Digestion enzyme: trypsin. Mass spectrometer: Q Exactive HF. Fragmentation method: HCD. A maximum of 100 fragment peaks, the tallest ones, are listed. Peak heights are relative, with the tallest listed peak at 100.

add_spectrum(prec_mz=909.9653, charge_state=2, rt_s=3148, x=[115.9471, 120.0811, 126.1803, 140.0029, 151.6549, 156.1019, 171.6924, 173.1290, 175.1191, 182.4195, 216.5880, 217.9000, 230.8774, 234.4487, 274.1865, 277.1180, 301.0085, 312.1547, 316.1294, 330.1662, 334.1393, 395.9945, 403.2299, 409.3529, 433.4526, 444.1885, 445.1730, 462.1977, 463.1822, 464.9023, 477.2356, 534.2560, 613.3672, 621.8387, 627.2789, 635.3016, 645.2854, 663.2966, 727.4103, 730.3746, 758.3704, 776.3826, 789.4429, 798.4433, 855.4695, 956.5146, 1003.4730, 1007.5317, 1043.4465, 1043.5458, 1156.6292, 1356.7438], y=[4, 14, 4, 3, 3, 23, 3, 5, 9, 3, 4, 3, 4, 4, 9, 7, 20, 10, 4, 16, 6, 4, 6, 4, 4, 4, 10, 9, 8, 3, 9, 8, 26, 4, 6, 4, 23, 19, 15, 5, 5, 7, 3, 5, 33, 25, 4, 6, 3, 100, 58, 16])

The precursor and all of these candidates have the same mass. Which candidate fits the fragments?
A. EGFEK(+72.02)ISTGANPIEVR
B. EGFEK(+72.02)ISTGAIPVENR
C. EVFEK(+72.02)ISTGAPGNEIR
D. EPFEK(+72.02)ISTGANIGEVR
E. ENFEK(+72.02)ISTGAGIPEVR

Answer: A

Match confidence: very likely
Fragment matches:
175.1191 → y1 +R
274.1865 → y2 +V
403.2299 → y3 +E
613.3672 → y5 +PI
727.4103 → y6 +N
798.4433 → y7 +A
855.4695 → y8 +G
956.5146 → y9 +T
1043.5458 → y10 +S
1156.6292 → y11 +I
1356.7438 → y12 +K(+72.02)
334.1393 → b3 +EGF
463.1822 → b4 +E
663.2966 → b5 +K(+72.02)
776.3826 → b6 +I
316.1294 → b3-H2O
445.1730 → b4-H2O
645.2854 → b5-H2O
758.3704 → b6-H2O
1003.4730 → b9-H2O
635.3016 → a5
277.1180 → int FE
312.1547 → int EK(+72.02)-H2O
330.1662 → int EK(+72.02)
477.2356 → int FEK(+72.02)
534.2560 → int GFEK(+72.02)
120.0811 → F immonium